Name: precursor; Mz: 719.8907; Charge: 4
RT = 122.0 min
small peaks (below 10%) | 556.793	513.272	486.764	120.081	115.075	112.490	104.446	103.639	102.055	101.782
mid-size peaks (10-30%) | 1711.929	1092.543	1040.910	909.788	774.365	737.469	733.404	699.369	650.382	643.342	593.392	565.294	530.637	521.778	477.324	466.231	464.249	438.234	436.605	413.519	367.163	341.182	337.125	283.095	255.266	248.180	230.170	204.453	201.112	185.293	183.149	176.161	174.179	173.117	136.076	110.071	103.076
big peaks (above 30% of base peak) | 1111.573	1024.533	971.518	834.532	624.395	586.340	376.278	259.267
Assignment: (tmt)-GLADFHTASVGYQPPN(deam)GVPIFTK(tmt) picked at isotope +1 [fairly high, 90%]
Modified residues: a TMT 6/10/11-plex tag on the N-terminus, deamidation on N16 and a TMT 6/10/11-plex tag on K23 | Share of listed intensity explained: 52% | Residues the ladder does not order: G1-D4, H6-T7, V10-G11, Y12-Q13, P14-V18
Peak labels: y1 at 376.278, y2 at 477.324, y3 at 624.395, y4 at 737.469, y5 at 834.532, y10++ at 650.382, b4 at 586.340, b5 at 733.404, b7 at 971.518, b8++ at 521.778, b9++ at 565.294, b11++ at 643.342, b8-H2O at 1024.533, b9-H2O at 1111.573, internal-PPN(deam)G at 367.163, internal-PPN(deam)GV at 466.231, H immonium at 110.071, F immonium at 120.081, Y immonium at 136.076, cleaved tag at 230.170

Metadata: Source species: Bacillus subtilis PY79. Proteins were subjected to digestion with trypsin. The instrument in this experiment was Orbitrap Fusion.